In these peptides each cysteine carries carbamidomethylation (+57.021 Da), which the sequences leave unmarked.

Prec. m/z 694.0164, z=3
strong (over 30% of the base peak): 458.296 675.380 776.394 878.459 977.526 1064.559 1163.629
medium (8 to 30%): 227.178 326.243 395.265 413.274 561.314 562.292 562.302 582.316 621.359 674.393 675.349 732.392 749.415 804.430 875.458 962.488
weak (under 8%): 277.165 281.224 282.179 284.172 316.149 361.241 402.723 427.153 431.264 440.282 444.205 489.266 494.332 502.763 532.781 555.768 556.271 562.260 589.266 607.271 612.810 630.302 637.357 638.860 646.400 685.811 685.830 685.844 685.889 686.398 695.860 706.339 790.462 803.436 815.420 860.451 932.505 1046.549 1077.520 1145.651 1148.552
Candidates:
* SLVLVSSYGASAQSSVFYSK | 35%
Measured neutral mass: 2079.027 Da
Peaks accounted for: b11 = 1064.559, b10 = 977.526, b4-H2O = 395.265, b4 = 413.274, int LVL = 326.243, b5-H2O = 494.332, b11-H2O = 1046.549, b7 = 686.398, b3-H2O = 282.179

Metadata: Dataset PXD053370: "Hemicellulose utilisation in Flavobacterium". Sample from Flavobacterium sp. F52. Digestion of the proteins employed trypsin. The peptides were measured on Orbitrap Fusion.